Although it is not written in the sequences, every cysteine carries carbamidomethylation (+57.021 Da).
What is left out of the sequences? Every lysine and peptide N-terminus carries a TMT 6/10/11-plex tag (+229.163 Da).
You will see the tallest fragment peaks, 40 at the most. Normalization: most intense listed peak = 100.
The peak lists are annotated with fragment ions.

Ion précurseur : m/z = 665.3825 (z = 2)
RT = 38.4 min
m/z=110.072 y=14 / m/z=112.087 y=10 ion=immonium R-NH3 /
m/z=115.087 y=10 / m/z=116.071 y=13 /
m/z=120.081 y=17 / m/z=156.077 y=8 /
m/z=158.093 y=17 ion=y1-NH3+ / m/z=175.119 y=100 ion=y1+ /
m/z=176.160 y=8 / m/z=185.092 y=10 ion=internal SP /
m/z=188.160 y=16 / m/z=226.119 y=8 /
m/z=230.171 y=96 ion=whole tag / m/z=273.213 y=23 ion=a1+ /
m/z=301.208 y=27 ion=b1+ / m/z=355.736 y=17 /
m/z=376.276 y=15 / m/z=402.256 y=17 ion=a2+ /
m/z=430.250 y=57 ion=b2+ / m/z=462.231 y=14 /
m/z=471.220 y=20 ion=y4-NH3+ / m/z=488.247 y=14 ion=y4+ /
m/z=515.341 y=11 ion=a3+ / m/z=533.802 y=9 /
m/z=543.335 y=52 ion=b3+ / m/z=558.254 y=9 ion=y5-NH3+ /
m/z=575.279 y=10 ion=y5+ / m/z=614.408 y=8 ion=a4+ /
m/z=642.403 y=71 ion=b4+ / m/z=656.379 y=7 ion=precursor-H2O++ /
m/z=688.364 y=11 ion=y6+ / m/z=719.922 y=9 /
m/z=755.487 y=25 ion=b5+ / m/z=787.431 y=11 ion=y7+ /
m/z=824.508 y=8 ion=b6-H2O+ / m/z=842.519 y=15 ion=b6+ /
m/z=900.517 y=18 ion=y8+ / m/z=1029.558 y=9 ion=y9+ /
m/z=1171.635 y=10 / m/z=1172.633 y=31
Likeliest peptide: AELVISPSER (near certain)
Elemental formula: C55[13C]4H101N14[15N]O19 | Calculated monoisotopic mass: 1328.7503 Da | Share of listed intensity explained: 77% | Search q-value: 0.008 | From protein: Titin (Ttn, A2ASS6) | Residues: 15239-15248 | Organism: Mus musculus | Neutral mass: 1328.750 Da | Termini: one end was not made by the enzyme | Order not shown by the fragments: P7-E9

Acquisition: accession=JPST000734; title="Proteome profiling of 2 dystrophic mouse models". The biological source of the sample is Mus musculus. Sample conditions: strain: C57BL/6 background; material: tibialis anterior muscle; health: mixed: healthy and Duchenne muscular dystrophy models; multiplexed genotypes: wild type, mdx, mdx52 (3 mice each); fraction: IEF fraction 47. Cleavage enzyme: trypsin. Peptides were fragmented with HCD and the spectra were recorded on Q Exactive.